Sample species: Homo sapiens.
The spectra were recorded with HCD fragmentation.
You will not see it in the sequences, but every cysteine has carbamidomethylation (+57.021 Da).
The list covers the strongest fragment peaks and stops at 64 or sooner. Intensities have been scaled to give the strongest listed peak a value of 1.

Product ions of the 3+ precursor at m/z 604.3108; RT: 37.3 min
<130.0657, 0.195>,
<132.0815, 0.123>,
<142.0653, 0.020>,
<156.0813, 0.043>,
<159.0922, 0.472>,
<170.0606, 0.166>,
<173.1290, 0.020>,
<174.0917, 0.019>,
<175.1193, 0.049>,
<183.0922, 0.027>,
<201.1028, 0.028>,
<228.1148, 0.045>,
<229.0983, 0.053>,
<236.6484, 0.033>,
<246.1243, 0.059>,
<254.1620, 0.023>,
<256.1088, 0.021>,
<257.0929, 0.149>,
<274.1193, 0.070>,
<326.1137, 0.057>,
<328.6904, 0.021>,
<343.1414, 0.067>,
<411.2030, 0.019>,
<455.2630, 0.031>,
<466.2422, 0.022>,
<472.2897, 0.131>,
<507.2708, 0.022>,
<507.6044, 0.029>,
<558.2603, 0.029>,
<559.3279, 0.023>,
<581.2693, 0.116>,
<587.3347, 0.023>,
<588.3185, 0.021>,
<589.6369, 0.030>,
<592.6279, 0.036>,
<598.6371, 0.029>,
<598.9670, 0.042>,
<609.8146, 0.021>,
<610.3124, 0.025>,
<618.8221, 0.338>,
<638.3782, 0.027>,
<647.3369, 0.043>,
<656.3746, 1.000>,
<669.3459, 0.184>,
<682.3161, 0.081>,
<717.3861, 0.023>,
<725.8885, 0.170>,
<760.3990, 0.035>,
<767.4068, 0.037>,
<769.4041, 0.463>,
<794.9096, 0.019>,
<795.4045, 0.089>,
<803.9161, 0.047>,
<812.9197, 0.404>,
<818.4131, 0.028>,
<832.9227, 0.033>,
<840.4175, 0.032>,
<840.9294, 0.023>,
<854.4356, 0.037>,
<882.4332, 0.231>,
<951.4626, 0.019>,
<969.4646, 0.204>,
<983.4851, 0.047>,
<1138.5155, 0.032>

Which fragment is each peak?
175.1193 = y1; 472.2897 = y4; 236.6484 = y4²⁺; 656.3746 = y6; 328.6904 = y6²⁺; 983.4851 = y9; 618.8221 = y11²⁺; 669.3459 = y12²⁺; 725.8885 = y13²⁺; 769.4041 = y14²⁺; 812.9197 = y15²⁺; 274.1193 = b2; 455.2630 = y4-NH3; 609.8146 = y11-H2O²⁺; 610.3124 = y11-NH3²⁺; 760.3990 = y14-H2O²⁺; 803.9161 = y15-H2O²⁺; 256.1088 = b2-H2O; 343.1414 = b3-H2O; 1138.5155 = b10-NH3; 246.1243 = a2; 598.6371 = precursor-NH3³⁺; 254.1620 = int. PR; 466.2422 = int. PRPD; 581.2693 = int. PRPDD; 159.0922 = imm. W; 598.9670 = precursor-NH3³⁺ M+1

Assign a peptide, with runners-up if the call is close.
  WSSLTPRPDDPSPLSR, high

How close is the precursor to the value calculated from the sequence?
Expected m/z 604.3076; deviation +5.3 ppm.

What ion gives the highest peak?
The annotation at m/z 656.3746 is y6, which stands for the last 6 residues (PSPLSR), charge 1+.

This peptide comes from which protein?
N-acetylgalactosaminyltransferase 7 (GALNT7, Q86SF2), residues 25 to 40.